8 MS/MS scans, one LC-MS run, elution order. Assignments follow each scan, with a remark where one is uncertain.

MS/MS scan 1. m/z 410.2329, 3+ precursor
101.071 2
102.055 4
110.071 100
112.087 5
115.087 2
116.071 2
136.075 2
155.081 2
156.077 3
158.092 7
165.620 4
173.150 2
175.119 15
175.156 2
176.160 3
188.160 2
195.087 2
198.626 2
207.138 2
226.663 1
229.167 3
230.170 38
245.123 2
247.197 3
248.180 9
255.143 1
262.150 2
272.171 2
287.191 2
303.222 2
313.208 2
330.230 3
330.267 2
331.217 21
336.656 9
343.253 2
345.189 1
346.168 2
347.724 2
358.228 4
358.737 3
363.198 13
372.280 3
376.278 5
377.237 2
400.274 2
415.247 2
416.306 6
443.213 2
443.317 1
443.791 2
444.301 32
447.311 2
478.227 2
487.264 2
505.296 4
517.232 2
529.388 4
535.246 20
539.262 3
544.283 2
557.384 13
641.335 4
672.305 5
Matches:
  [TMT6plex]-TLIHGDTSR	likely
Marked peaks: immonium H 110.071, immonium R-NH3 112.087, y1-NH3 158.092, y1 175.119, internal HG 195.087, tag ion 230.170, y2-NH3 245.123, y2 262.150, a1 303.222, b1 331.217, y6++ 336.656, y3-H2O 345.189, y3-NH3 346.168, b4++ 347.724, y3 363.198, a2 416.306, b2 444.301, y4 478.227, y5-H2O 517.232, a3 529.388, y5 535.246, b3 557.384, y6 672.305

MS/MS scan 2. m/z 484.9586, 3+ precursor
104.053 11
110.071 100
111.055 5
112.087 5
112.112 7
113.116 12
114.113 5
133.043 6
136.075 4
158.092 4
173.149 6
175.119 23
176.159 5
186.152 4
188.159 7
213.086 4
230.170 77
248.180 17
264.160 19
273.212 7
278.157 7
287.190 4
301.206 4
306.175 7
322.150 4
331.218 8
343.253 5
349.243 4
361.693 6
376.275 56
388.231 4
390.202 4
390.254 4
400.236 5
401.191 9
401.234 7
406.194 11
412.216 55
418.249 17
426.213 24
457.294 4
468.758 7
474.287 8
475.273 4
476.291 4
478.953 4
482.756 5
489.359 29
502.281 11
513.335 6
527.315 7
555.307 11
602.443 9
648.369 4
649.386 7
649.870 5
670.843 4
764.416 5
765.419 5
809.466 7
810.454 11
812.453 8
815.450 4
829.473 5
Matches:
  [TMT6plex]-GNTHT[Dehydrated]EILK[TMT6plex]	likely
  [TMT6plex]-GNTHTE[Dehydrated]ILK[TMT6plex]	long shot
Same sequence; the site is what is uncertain.
Marked peaks under the best match: immonium H 110.071, tag ion 230.170, b1 287.190, internal THT[Dehydrated] 322.150, b5++ 361.693, y1 376.275, b2 401.234, b6++ 426.213, a3 474.287, y6++ 476.291, precursor-H2O+++ 478.953, b7++ 482.756, y2 489.359, b3 502.281, y3 602.443

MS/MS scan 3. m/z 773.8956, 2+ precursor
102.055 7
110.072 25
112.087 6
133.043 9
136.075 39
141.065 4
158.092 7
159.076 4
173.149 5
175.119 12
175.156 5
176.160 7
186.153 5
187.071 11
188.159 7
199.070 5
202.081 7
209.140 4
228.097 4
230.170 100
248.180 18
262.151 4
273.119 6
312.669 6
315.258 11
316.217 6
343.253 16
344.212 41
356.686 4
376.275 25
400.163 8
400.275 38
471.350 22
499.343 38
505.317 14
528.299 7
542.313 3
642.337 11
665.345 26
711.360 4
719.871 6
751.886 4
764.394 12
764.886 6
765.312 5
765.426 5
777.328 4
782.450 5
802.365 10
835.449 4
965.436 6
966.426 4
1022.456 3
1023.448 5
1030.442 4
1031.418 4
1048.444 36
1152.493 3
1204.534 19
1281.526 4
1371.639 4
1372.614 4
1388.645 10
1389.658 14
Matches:
  [TMT6plex]-LGVPGEGQGC[Carbamidomethyl]TSR	near certain
Calculated mass: 1545.7772 Da
Bond coverage: 5 of 12
Marked peaks: immonium E 102.055, immonium R-NH3 112.087, immonium C(cam) 133.043, y1-NH3 158.092, y1 175.119, tag ion 230.170, y2 262.151, a1 315.258, b1 343.253, b2 400.275, a3 471.350, b3 499.343, precursor-H2O++ 764.886, y10-H2O 1030.442, y10-NH3 1031.418, y10 1048.444, y12 1204.534

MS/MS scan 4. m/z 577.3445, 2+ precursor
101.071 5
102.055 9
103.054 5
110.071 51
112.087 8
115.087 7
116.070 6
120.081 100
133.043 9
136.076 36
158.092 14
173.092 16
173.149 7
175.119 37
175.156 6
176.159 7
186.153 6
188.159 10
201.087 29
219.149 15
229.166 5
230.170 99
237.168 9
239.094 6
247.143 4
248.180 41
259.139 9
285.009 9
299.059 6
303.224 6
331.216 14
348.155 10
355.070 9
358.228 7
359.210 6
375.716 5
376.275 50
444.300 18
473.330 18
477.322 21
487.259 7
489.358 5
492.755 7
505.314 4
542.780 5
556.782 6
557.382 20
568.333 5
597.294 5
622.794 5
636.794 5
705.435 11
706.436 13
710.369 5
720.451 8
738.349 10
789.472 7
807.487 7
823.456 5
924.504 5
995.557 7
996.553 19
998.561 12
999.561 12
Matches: no peptide assigned

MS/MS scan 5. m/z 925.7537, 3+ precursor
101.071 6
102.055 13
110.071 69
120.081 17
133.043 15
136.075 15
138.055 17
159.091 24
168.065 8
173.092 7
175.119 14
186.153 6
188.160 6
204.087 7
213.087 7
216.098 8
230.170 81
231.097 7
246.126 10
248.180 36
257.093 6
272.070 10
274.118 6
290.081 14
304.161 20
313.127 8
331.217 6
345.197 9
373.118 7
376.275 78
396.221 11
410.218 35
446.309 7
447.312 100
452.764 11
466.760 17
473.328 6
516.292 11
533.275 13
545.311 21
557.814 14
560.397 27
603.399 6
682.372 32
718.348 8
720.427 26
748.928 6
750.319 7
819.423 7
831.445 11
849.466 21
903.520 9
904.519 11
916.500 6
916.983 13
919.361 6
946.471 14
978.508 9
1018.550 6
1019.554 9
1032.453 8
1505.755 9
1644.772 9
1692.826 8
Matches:
  WSGFSGGAIEC[Carbamidomethyl]ETAENTEEC[Carbamidomethyl]IAK[TMT6plex]	very likely
Calculated mass: 2774.2367 Da
Bond coverage: 8 of 22
Marked peaks: immonium E 102.055, immonium F 120.081, immonium C(cam) 133.043, immonium W 159.091, tag ion 230.170, a2 246.126, b2 274.118, b3-H2O 313.127, y1 376.275, y2 447.312, y3 560.397, y4 720.427, b8 750.319, y5 849.466, y6 978.508

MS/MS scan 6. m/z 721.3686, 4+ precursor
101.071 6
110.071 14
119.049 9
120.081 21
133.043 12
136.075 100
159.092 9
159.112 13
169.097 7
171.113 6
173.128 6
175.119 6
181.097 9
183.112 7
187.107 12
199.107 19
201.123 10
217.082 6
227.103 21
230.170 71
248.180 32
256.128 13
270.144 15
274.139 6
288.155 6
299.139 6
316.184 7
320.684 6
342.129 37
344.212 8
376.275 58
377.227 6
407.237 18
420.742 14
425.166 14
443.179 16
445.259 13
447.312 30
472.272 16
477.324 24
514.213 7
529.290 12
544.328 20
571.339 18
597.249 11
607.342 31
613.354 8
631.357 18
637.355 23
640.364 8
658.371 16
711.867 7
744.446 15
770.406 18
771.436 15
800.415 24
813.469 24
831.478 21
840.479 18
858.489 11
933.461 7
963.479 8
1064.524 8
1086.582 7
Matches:
  [TMT6plex]-SQVSLSVSSVTPEDTATYYC[Carbamidomethyl]TK[TMT6plex] at M+1	near certain
Calculated mass: 2880.4469 Da
Bond coverage: 11 of 21
Marked peaks: immonium Q 101.071, immonium C(cam) 133.043, immonium Y 136.075, tag ion 230.170, internal SVS-H2O 256.128, internal SLS-H2O 270.144, internal SVS 274.139, internal SLS 288.155, internal PED 342.129, y1 376.275, internal TPED 443.179, b2 445.259, y2 477.324, internal PEDTA 514.213, b3 544.328, b4-H2O 613.354, b4 631.357, y3 637.355, b5 744.446, y4 800.415, b6-H2O 813.469, b6 831.478, y5 963.479, y6 1064.524, b9-H2O 1086.582

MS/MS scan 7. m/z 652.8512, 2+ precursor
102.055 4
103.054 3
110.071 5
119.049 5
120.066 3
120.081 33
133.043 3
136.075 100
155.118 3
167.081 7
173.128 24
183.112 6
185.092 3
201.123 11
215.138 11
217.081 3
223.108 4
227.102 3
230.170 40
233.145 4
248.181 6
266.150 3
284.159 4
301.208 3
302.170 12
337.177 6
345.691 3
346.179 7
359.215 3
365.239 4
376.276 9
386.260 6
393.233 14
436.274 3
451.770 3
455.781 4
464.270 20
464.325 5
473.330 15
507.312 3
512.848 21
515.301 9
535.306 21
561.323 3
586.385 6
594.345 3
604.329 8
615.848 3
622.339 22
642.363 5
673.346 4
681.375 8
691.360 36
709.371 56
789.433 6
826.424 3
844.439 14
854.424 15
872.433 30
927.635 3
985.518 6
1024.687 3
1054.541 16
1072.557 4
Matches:
  [TMT6plex]-YAASSYLSLT	near certain
Calculated mass: 1303.6863 Da
Bond coverage: 9 of 9
Marked peaks: y1-H2O 102.055, y1 120.066, immonium Y 136.075, internal LS-CO 173.128, internal LS-H2O 183.112, internal LS 201.123, y2-H2O 215.138, tag ion 230.170, y3-H2O 302.170, a1 365.239, b1 393.233, a2 436.274, b2 464.270, a3 507.312, b3 535.306, a4 594.345, b4-H2O 604.329, b4 622.339, a5 681.375, b5-H2O 691.360, b5 709.371, a6 844.439, b6-H2O 854.424, b6 872.433, b7 985.518, b8-H2O 1054.541, b8 1072.557

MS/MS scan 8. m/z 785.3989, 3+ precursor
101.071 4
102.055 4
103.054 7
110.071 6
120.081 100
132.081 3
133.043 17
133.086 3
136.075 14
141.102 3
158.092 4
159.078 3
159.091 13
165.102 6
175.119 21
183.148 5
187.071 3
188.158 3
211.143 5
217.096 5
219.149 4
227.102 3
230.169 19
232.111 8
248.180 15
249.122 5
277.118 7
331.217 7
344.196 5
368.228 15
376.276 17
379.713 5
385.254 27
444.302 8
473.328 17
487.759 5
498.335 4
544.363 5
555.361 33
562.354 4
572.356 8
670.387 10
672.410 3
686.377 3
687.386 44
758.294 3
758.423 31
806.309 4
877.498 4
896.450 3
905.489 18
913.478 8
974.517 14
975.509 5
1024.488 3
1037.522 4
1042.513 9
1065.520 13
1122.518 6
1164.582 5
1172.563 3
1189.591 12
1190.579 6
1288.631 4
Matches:
  [TMT6plex]-TLQDAFC[Carbamidomethyl]VFEENN[Deamidated]GLPLR at M+1	very likely
Calculated mass: 2352.1623 Da
Bond coverage: 15 of 17
Marked peaks: immonium Q 101.071, immonium E 102.055, immonium F 120.081, immonium C(cam) 133.043, y1-NH3 158.092, internal DA-CO 159.078, y1 175.119, internal LP-CO 183.148, internal DA 187.071, internal LP 211.143, tag ion 230.169, internal FE-CO 249.122, internal FE 277.118, b1 331.217, y3-NH3 368.228, y3 385.254, b2 444.302, y4 498.335, a3 544.363, y5 555.361, b3 572.356, y6 670.387, b4 687.386, b5 758.423, a6 877.498, y8-NH3 896.450, b6 905.489, y8 913.478, a7 1037.522, y9 1042.513, b7 1065.520, b8 1164.582, y10-NH3 1172.563, y10 1189.591

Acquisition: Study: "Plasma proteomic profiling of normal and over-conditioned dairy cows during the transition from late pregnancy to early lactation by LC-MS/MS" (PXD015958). The sample derives from Bos taurus. Plasma proteins reduced (DTT), alkylated (IAA), acetone-precipitated, trypsin-digested, TMT 10plex labelled with a pooled internal standard (126); nano-LC C18 120 min gradient, Q Exactive Plus, positive mode, DDA Top8, HCD. The sample: strain: Holstein; material: blood plasma. Peptides were generated by digestion with trypsin. Measurements were performed with Q Exactive Plus as the instrument.